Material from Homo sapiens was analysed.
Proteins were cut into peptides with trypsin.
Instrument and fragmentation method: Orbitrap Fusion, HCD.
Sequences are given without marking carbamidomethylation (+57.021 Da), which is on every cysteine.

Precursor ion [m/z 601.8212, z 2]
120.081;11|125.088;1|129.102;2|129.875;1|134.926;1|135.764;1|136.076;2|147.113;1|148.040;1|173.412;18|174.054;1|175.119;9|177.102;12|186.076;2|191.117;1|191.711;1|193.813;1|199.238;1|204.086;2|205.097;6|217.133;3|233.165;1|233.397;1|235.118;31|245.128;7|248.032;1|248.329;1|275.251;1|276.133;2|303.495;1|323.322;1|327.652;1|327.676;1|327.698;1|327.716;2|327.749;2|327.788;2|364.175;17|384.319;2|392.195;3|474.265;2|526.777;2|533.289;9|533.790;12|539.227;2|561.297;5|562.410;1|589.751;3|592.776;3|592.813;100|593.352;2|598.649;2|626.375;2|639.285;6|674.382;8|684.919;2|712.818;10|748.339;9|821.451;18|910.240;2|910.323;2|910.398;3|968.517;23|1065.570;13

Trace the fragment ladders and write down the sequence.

The neutral mass calculated from the precursor m/z 601.8212 and charge 2+ is 1201.628 Da.

y ions in order from the C-terminus, measured from water plus a proton (19.018):
y1 175.119: +156.101 = R
y(n) 474.265: +299.146 = maybe L/I + W; order not shown
y(n) 561.297: +87.032 = S
y(n) 674.382: +113.085 = L/I
y(n) 821.451: +147.069 = F
y(n) 968.517: +147.066 = F
y(n) 1065.570: +97.053 = P
Subtracting the last y ion from MH+: 137.07 = H

Sequence with mass gaps: HPFFLS[gap 299.146]R. I and L are not distinguished.

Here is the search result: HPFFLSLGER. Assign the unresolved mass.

The gap of 299.146 is LGE, calculated 299.148.
The peptide's calculated mass is 1201.624 Da.

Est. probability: 99%
What each peak is:
y1	175.119
y4	474.265
y5	561.297
y6	674.382
y7	821.451
y8	968.517
y9	1065.570
y9^2+	533.289
b2	235.118
b3-H2O	364.175
p-H2O^2+	592.813
internal PF-CO	217.133
internal PF	245.128
internal PFF	392.195
imm. F	120.081